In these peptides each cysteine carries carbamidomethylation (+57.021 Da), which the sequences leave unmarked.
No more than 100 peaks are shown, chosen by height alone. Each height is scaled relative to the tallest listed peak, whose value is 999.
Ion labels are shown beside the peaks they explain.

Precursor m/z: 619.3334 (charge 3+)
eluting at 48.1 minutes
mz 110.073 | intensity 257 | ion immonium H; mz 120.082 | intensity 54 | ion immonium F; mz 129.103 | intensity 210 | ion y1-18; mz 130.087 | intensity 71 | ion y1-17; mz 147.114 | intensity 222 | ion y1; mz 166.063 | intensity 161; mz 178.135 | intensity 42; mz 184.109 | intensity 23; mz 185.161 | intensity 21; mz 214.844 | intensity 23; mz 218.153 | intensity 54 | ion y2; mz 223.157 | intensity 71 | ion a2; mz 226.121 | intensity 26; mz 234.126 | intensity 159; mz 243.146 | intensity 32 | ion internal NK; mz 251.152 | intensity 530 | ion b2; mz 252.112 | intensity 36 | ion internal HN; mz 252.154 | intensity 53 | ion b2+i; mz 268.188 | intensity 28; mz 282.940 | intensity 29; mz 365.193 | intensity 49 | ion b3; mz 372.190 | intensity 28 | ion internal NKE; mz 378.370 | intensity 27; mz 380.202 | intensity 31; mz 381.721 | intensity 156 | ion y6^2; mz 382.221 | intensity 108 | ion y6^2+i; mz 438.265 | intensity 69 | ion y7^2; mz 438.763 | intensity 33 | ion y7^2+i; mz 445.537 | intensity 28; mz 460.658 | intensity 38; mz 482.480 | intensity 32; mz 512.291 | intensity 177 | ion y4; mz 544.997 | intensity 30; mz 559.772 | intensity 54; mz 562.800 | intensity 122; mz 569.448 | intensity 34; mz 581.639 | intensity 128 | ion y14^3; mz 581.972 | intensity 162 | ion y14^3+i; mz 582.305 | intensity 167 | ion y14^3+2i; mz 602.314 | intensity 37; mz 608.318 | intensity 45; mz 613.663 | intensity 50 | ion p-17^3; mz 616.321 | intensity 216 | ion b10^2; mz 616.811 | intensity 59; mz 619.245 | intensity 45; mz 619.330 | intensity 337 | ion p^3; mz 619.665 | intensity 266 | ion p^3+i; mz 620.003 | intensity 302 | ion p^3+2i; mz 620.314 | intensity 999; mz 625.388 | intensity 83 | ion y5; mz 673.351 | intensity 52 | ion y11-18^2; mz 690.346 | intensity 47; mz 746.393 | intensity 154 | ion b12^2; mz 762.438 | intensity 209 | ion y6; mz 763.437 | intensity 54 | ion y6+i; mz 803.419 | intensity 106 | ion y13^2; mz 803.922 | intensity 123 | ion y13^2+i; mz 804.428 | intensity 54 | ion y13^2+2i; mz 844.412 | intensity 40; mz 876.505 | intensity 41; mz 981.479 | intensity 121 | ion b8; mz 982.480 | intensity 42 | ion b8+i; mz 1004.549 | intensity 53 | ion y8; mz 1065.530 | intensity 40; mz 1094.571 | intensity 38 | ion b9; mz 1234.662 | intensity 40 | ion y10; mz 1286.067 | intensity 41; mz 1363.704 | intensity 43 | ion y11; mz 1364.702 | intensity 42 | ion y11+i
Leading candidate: LHNKETEEIHLFFAK
Match confidence: near certain, 99%
Modified residues: none; Elemental formula: C86H130N22O24; Matched intensity: 69%; Cleavages seen: 13 of 14; Protein: Rho guanine nucleotide exchange factor 9 (ARHGEF9, O43307); Taxon: Homo sapiens; Neutral mass: 1854.978 Da; Residues the ladder does not order: T6-E7

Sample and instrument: The sample is from Homo sapiens. Protein cleavage by trypsin. How were the ions fragmented? By HCD.